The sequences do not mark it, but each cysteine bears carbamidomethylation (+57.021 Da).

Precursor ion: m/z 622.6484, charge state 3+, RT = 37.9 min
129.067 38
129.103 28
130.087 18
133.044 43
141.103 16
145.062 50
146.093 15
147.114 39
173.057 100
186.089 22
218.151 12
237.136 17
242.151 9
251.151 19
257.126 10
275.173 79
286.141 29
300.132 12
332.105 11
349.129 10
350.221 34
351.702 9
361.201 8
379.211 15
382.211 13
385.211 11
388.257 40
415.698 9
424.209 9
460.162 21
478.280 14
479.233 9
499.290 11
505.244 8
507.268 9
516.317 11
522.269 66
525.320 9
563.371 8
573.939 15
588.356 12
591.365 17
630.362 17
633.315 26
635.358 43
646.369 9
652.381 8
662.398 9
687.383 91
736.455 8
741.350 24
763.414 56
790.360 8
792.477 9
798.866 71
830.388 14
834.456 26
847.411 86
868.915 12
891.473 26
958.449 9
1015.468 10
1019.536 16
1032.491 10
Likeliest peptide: [Carbamyl]-EIVHLQAGQCGNQIGAK
Confidence in the match: low
Could also be: [Carbamyl]-EIVHIQAGQCGNQIGAK, low
These differ only by I and L, which have the same mass.
Neutral mass: 1864.923 Da
Peak labels for the leading candidate:
  129.067 int AG
  129.103 y1-H2O
  130.087 y1-NH3
  133.044 imm(C(cam))
  145.062 a1
  147.114 y1
  173.057 b1
  186.089 int GQ
  218.151 y2
  237.136 int VH
  242.151 int LQ
  251.151 int HL
  257.126 int QAG
  275.173 y3
  286.141 b2
  300.132 int GNQ
  332.105 int CGN
  350.221 int IVH
  379.211 int HLQ
  382.211 b6++
  385.211 b3
  388.257 y4
  415.698 y8-NH3++
  424.209 y8++
  460.162 int QCGN
  478.280 int VHLQ
  499.290 y5-NH3
  516.317 y5
  522.269 b4
  630.362 y6
  635.358 b5
  687.383 y7
  763.414 b6
  830.388 y8-NH3
  834.456 b7
  847.411 y8
  891.473 b8
  958.449 y9-NH3
  1015.468 y10-NH3
  1019.536 b9
  1032.491 y10

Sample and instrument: The sample was prepared from Trichoplusia ni. The sample: strain: High Five cells; material: purified recombinant human UBR4/KCMF1/CALM1 complex with copurified insect proteins; extract: HisTrap affinity and size-exclusion purification. Proteins were digested with trypsin. Which instrument and fragmentation? Orbitrap Exploris 480 and HCD.